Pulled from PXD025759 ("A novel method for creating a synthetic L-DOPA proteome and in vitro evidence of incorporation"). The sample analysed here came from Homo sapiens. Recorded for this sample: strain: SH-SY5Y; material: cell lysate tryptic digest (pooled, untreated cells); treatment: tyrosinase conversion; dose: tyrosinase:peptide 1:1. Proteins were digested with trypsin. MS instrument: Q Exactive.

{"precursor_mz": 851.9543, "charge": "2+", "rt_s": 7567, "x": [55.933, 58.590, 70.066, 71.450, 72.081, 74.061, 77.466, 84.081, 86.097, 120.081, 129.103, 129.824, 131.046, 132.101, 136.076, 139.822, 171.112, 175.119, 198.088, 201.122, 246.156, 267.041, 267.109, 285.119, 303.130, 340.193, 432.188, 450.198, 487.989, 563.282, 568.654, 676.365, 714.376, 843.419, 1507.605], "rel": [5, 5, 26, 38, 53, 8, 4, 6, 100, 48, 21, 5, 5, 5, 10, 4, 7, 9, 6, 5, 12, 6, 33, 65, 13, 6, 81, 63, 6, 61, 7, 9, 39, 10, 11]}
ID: [+43.0058]-ATSFLLALEPELEAR
How sure: 90%
Mods: carbamylation on the N-terminus; Precursor mass error: +0.2 ppm
Annotation:
Imm-P	70.066
Imm-T	74.061
Imm-L/I	86.097
Imm-F	120.081
y1+	175.119
b2-H2O+	198.088
y2+	246.156
b3-H2O+	285.119
b3+	303.130
b4-H2O+	432.188
b4+	450.198
b5+	563.282
b6+	676.365
y6+	714.376
y7+	843.419